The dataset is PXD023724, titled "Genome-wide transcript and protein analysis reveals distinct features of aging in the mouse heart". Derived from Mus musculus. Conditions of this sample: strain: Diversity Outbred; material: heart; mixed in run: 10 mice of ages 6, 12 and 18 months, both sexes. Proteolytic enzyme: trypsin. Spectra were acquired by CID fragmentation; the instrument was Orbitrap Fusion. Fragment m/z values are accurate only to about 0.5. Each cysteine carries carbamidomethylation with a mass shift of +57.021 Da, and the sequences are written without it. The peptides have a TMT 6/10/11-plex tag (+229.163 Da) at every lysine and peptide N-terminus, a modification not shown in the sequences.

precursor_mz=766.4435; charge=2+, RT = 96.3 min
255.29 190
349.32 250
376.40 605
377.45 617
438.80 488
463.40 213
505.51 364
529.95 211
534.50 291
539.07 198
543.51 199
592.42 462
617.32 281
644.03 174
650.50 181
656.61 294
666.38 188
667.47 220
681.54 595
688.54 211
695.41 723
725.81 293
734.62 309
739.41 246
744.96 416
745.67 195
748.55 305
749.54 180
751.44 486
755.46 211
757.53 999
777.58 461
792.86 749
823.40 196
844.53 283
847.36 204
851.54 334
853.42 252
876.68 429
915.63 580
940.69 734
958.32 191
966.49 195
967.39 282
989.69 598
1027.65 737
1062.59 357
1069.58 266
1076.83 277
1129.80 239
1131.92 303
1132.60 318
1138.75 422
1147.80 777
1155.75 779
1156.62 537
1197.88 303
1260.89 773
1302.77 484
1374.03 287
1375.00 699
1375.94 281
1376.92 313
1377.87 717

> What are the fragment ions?
543.51 y5, 656.61 y6 +L, 940.69 y9 +GQV, 1027.65 y10 +S, 1155.75 y11 +Q, 377.45 b1 +F, 505.51 b2 +Q, 592.42 b3 +S, 777.58 b5 +GQ, 876.68 b6 +V, 989.69 b7 +L, 1076.83 b8 +S, 1147.80 b9 +A, 1260.89 b10 +L, 255.29 y2-NH3, 1129.80 b9-H2O, 349.32 a1, 757.53 precursor-H2O++, 1156.62 y11 iso1

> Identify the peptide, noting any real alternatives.
FQSGQVLSALPR [99%]

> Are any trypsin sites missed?
Missed cleavages: none.